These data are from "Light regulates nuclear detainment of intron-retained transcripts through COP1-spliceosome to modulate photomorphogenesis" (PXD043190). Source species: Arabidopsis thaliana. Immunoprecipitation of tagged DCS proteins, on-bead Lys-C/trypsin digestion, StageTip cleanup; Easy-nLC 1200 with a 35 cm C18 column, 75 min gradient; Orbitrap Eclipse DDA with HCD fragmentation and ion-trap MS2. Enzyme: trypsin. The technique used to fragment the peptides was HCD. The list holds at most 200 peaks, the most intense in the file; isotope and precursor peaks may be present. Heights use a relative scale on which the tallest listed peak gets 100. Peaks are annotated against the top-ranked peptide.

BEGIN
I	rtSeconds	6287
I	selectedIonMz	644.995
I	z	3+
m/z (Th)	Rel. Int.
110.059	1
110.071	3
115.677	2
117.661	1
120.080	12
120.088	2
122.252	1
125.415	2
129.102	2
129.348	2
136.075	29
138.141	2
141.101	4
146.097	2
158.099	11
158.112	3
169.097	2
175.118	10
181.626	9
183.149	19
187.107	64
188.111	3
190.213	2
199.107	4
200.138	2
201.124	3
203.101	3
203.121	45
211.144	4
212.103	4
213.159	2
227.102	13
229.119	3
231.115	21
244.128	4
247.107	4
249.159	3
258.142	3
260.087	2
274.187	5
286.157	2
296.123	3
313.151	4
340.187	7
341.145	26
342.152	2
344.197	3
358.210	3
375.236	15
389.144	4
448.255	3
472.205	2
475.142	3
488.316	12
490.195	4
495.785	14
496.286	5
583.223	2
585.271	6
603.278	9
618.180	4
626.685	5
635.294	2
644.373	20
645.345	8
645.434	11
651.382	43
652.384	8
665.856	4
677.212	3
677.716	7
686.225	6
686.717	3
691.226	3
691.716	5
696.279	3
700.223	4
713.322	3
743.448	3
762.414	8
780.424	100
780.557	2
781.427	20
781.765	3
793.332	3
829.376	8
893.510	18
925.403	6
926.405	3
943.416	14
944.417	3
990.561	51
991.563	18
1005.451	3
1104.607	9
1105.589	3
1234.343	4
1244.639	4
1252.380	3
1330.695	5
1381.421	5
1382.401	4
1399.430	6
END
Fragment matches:
  175.118 y1 +R
  274.187 y2 +V
  375.236 y3 +T
  488.316 y4 +I
  651.382 y5 +Y
  780.424 y6 +E
  893.510 y7 +I
  990.561 y8 +P
  495.785 y8^2+
  1104.607 y9 +N
  1330.695 y11 +PE
  665.856 y11^2+
  231.115 b2 +MV
  344.197 b3 +L
  603.278 b6 +DGS
  829.376 b8 +PE
  943.416 b9 +N
  358.210 y3-17
  762.414 y6-18
  585.271 b6-18
  925.403 b9-18
  203.121 a2
  183.149 internal PI-28
  199.107 internal PE-28
  201.124 internal TV
  211.144 internal PI
  212.103 internal NP
  213.159 internal VL
  227.102 internal PE
  229.119 internal LD
  260.087 internal DGS
  340.187 internal PIE
  341.145 internal PEN
  136.075 imm. Y
  342.152 internal PEN iso1
  496.286 y8^2+ iso1
  652.384 y5 iso1
  781.427 y6 iso1
  926.405 b9-18 iso1
  944.417 b9 iso1
  991.563 y8 iso1
Proposed peptides:
#1 MVLDGSPENPIEYITVR, probability 0.99
Calculated monoisotopic mass: 1931.9663 Da | Matched intensity: 66% | Bonds covered: 12 of 16 | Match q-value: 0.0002